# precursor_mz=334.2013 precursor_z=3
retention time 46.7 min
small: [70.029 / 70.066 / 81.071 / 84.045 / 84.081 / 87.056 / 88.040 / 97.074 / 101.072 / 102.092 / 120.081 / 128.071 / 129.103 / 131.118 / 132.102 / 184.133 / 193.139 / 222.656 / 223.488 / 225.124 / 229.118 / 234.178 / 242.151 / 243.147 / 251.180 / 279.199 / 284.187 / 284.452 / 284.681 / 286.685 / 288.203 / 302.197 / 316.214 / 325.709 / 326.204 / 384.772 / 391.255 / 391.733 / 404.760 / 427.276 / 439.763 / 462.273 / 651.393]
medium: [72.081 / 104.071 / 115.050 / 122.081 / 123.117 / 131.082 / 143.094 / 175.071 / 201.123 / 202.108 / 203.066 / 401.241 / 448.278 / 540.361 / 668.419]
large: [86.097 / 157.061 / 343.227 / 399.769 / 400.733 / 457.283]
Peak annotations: 132.102 = y1, 288.203 = y2, 222.656 = y3++, 279.199 = y4++, 343.227 = y5++, 399.769 = y6++, 457.283 = y7++, 203.066 = b2, 427.276 = y3-NH3, 540.361 = y4-NH3, 668.419 = y5-NH3, 391.255 = y6-NH3++, 448.278 = y7-H2O++, 175.071 = a2, 201.123 = internal DI-CO, 229.118 = internal DI, 242.151 = internal IQ, 84.045 = imm Q-NH3, 86.097 = imm L/I, 88.040 = imm D, 101.072 = imm Q
Top hit: SDIQIRRL
Assignment confidence: 99%
Lower-ranked matches: none found
Theoretical neutral mass: 999.5825 Da; Precursor mass error: -0.5 ppm; Share of listed intensity explained: 62%; Backbone bonds with an ion: 7 of 7; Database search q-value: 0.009; From protein: C-1-tetrahydrofolate synthase, cytoplasmic (MTHFD1, P11586); Residues: 490-497; Order taken from the database: none

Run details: The sample analysed here came from Homo sapiens. Protease treatment was omitted before the peptides were measured. Instrument: Q Exactive, HCD.